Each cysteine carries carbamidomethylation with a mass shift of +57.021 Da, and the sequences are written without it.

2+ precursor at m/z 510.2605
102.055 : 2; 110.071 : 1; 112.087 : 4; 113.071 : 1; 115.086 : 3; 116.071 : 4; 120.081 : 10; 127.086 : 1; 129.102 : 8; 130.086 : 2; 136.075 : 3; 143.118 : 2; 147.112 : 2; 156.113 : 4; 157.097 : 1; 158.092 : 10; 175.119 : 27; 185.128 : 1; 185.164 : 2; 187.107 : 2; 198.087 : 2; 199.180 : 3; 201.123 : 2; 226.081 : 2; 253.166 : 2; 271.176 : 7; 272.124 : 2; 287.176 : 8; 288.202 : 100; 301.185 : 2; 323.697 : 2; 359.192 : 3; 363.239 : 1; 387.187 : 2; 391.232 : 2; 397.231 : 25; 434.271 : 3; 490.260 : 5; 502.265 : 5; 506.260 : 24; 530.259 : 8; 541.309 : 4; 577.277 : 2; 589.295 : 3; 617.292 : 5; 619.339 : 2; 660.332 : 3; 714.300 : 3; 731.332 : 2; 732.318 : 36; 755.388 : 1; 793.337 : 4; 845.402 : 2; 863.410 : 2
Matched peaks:
y1+	175.119
y2+	288.202
y4+	490.260
b4+	530.259
b5+	617.292
b6+	732.318
b7+	845.402
y1-NH3+	158.092
y2-NH3+	271.176
b6-H2O+	714.300
a1+	116.071
a4+	502.265
a5+	589.295
immonium E	102.055
immonium R-NH3	112.087
Proposed peptides:
1. (ac)-TERTSDIR: moderate

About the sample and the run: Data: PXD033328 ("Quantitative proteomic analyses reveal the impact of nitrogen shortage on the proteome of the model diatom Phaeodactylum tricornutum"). The specimen is from Phaeodactylum tricornutum. Sample conditions: strain: Pt1 CCMP2561; material: cells; time: 7 days. The sample was digested using trypsin. MS2 spectra: HCD, acquired on Q Exactive HF.